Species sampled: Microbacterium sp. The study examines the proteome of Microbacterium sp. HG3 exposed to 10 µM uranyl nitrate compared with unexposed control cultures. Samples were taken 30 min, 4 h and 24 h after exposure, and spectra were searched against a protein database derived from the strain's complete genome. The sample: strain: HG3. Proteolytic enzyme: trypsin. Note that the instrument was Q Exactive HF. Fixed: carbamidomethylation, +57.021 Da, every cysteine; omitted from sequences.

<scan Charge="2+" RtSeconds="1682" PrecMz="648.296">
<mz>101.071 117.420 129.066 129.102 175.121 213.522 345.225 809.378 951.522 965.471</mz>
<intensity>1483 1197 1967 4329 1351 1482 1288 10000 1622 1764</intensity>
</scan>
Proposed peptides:
1) GASDGVGYEDAVR (fairly high)
Calculated monoisotopic mass: 1294.5790 Da
Backbone bonds with an ion: 5 of 12
Precursor neutral mass: 1294.577 Da
Residues whose order the peaks leave open: G1-A2, S3-D4, G5-V6, G7-D10, A11-V12
Peak identities: 101.071 [a2], 129.066 [b2], 175.121 [y1], 345.225 [y3], 809.378 [y7], 965.471 [y9]